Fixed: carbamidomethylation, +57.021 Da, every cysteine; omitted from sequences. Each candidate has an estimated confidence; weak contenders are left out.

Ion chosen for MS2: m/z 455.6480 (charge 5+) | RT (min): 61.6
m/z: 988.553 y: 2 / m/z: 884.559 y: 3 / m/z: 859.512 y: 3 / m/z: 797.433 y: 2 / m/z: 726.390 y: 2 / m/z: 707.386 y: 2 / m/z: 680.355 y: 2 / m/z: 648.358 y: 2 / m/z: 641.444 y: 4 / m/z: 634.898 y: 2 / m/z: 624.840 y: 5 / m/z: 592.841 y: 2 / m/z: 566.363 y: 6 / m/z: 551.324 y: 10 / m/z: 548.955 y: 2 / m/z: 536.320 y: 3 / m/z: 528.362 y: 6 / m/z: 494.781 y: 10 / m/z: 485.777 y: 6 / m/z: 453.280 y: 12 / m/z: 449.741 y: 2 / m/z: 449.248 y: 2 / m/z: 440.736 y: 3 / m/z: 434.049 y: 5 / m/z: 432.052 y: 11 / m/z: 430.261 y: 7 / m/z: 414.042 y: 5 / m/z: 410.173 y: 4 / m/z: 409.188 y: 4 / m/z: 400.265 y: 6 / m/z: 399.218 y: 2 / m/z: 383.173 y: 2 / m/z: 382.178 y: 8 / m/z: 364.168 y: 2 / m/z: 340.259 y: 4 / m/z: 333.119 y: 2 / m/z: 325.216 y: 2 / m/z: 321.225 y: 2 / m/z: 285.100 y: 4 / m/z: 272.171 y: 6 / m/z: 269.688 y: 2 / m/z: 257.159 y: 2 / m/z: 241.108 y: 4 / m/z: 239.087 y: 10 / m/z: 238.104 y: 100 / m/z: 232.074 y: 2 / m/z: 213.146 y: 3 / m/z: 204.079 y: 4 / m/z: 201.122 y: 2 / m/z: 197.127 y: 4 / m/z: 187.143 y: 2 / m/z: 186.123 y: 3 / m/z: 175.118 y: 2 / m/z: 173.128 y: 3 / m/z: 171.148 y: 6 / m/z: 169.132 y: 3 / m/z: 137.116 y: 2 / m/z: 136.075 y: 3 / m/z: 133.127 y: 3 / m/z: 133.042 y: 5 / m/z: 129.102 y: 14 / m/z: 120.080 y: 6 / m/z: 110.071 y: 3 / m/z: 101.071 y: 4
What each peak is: 175.118 [y1 +R], 272.171 [y2 +P], 400.265 [y3 +K], 528.362 [y4 +K], 641.444 [y5 +I], 321.225 [y5++], 859.512 [y7 +SM], 430.261 [y7++], 988.553 [y8 +E], 494.781 [y8++], 551.324 [y9++ +L], 624.840 [y10++ +M(+15.99)], 257.159 [b3 +AGK], 453.280 [b5 +PV], 566.363 [b6 +I], 726.390 [b7 +C], 797.433 [b8 +A], 399.218 [b8++], 449.741 [b9++ +T], 485.777 [y8-H2O++], 592.841 [y10-CH4SO++], 680.355 [y11-NH3++], 120.080 [b3-H2O++], 440.736 [b9-H2O++], 101.071 [a2], 333.119 [internal CAT], 133.042 [immonium C(cam)]
Possible peptides:
* AGKPVICATQM(+15.99)LESMIKKPR | high, 99%
Modified residues: oxidation on M11 | Chemical formula: C97H172N28O28S3 | Monoisotopic mass: 2273.2058 Da | Intensity explained: 33% | Bonds covered: 15 of 19 | Protein: Pyruvate kinase PKM (PKM, P14618) | Species: Homo sapiens | Precursor neutral mass: 2273.204 Da | Order not shown by the fragments: A1-K3, P4-V5, S14-M15

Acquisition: Sample: Homo sapiens. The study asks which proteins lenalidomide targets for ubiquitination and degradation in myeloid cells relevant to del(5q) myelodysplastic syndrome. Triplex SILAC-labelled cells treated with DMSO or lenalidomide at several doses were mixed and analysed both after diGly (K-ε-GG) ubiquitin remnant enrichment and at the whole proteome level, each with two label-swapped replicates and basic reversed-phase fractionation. Proteins were cut into peptides with trypsin. Method used for fragmentation: HCD.